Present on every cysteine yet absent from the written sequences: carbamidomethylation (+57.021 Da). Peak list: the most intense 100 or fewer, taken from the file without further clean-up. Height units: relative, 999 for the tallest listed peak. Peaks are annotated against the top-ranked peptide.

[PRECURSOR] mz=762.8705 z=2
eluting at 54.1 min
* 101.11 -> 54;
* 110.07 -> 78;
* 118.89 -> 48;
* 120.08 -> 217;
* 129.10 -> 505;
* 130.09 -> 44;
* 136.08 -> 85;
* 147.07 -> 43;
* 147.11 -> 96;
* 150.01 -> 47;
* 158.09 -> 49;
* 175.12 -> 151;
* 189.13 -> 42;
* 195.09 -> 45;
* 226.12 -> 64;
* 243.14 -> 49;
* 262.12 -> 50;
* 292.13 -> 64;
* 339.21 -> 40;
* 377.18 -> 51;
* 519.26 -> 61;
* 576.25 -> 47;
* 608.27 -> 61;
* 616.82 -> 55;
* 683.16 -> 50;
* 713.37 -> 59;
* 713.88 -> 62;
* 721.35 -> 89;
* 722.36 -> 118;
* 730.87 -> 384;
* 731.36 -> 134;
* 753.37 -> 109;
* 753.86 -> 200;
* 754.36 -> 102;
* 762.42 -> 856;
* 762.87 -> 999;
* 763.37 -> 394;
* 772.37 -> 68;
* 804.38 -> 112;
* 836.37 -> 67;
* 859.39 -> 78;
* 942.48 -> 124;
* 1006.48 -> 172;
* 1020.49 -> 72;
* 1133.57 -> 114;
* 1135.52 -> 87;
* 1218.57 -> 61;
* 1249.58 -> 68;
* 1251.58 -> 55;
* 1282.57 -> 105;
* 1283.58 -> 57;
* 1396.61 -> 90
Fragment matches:
mz,ion
147.11,y1
608.27,y5
721.35,y6
836.37,y7
1006.48,y9
1135.52,y10
243.14,b2
519.26,b4
804.38,b7
1249.58,b11
129.10,y1-18
130.09,y1-17
772.37,y7-64
942.48,y9-64
226.12,b2-17
101.11,a1
730.87,precursor-64^2+
753.86,precursor-18^2+
762.87,precursor^2+
120.08,imm(F)
763.37,precursor^2+ iso1
ID: KNFEGLDLGQM[+15.9949]EK (confident, 99%)
Modifications: oxidation on M11 | Backbone bonds with an ion: 8 of 12 | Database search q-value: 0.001 | Measured neutral mass: 1523.726 Da | Cleavage: one end was not made by the enzyme | Order not fixed by the main ion series: K1-N2, G5-L6, G9-M11

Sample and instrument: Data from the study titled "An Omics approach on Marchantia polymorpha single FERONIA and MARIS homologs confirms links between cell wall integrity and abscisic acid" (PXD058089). Organism(s): Marchantia polymorpha. The sample: run type: fraction series; material: thallus with rhizoids; pooled conditions: Tak-1, Tak-2, Mpfer-1, Mpmri-1; extract: strong cation exchange fractionation; fraction: SCX fraction 8. Proteins were proteolysed with trypsin. MS/MS on Q Exactive Plus, fragmentation by HCD.